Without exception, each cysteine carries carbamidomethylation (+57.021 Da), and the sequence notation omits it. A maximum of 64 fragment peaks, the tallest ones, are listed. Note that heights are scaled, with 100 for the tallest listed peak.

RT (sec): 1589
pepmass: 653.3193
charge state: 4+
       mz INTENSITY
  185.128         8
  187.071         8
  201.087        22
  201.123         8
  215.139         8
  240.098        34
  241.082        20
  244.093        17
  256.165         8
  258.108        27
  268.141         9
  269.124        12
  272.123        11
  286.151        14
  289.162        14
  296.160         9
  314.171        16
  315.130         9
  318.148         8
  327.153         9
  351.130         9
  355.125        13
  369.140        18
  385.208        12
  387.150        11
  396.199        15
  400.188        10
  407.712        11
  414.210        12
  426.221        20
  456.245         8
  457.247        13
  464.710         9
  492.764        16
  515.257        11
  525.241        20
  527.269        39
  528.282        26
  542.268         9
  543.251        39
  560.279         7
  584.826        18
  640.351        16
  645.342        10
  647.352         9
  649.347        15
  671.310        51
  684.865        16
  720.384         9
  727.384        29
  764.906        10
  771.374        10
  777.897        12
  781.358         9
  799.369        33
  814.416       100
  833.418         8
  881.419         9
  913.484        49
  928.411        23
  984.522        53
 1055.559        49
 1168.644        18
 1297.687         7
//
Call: ERQEQQEQDAAELAAVSSITHNR
Confidence: firm
Next best: none close
Mods: none | Molecular formula: C105H172N36O42 | Calculated monoisotopic mass: 2609.2430 Da | Mass error: +2.0 ppm | Explained intensity: 90% | Protein's organism: Aliivibrio salmonicida | Neutral mass: 2609.248 Da | Stretches of unproven order: E1-R2, N22-R23
Interpreted peaks: int LA = 185.128, int DA = 187.071, int AE = 201.087, int SI = 201.123, int IT = 215.139, int QE-H2O = 240.098, int QD = 244.093, int LAA = 256.165, int QE = 258.108, b2-H2O+ = 268.141, b2-NH3+ = 269.124, int AAE = 272.123, b2+ = 286.151, y2+ = 289.162, int AEL-H2O = 296.160, int AEL = 314.171, int QDA = 315.130, b5-H2O++ = 327.153, int AAEL = 385.208, int DAAE = 387.150, b3-H2O+ = 396.199, b6++ = 400.188, y7++ = 407.712, b3+ = 414.210, y3+ = 426.221, y8++ = 457.247, b7++ = 464.710, y9++ = 492.764, a4+ = 515.257, b4-H2O+ = 525.241, y4+ = 527.269, y10++ = 528.282, int RQEQ = 542.268, b4+ = 543.251, y11++ = 584.826, y5+ = 640.351, y12++ = 649.347, b5+ = 671.310, y13++ = 684.865, y14++ = 720.384, y6+ = 727.384, a6+ = 771.374, y15++ = 777.897, b6-H2O+ = 781.358, b6+ = 799.369, y7+ = 814.416, y16-NH3++ = 833.418, y8+ = 913.484, b7+ = 928.411, y9+ = 984.522, y10+ = 1055.559, y11+ = 1168.644, y12+ = 1297.687

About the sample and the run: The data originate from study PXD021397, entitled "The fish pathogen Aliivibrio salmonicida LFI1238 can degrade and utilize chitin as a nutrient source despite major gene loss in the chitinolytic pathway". The sample analysed here came from Aliivibrio salmonicida LFI1238. Sample conditions: strain: LFI1238; medium: minimal medium with 1% beta-chitin as sole carbon source; time: mid-exponential phase. Cleaved with trypsin. Fragment spectra were generated by HCD and measured on Q Exactive.